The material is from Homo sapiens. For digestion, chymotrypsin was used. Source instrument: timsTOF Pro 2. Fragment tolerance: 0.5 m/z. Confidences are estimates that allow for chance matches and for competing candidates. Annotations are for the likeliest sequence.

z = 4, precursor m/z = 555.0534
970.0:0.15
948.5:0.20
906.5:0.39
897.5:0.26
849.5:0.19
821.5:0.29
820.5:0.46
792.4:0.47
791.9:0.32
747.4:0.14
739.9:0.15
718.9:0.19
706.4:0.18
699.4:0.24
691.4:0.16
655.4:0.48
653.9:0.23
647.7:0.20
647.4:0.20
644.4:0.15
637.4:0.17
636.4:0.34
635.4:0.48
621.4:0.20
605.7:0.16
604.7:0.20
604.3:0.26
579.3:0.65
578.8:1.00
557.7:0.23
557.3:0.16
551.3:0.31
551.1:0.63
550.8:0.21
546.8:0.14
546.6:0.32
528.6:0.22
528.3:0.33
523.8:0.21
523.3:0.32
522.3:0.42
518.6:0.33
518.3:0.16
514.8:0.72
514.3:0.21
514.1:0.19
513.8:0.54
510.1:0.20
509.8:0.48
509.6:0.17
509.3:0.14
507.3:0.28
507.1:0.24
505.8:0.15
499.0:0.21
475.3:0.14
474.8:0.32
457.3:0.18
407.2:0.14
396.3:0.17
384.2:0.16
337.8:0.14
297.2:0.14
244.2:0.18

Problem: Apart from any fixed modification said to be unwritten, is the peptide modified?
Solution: None.

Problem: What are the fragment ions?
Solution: 407.2 (y3), 522.3 (y4), 635.4 (y5), 706.4 (y6), 820.5 (y7), 948.5 (y8), 474.8 (y8²⁺), 457.3 (b9²⁺), 514.8 (b10²⁺), 578.8 (b11²⁺), 699.4 (b13²⁺), 791.9 (b15²⁺), 528.3 (b15³⁺), 906.5 (b17²⁺), 970.0 (b18²⁺), 821.5 (y7 M+1)

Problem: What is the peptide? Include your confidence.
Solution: {"GRKLGGSQEDQIKNAIDKLF": "very high, 99%"}

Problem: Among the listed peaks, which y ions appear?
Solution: y3, y4, y5, y6, y7 and y8.

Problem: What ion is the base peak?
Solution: Assignment for m/z 578.8: b11²⁺, i.e. the first 11 residues (GRKLGGSQEDQ), charge 2+.

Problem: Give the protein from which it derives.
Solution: Transaldolase (TALDO1, P37837), residues 69 to 88.

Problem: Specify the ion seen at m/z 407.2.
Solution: m/z 407.2, ion y3, the last 3 residues (KLF), charge 1+.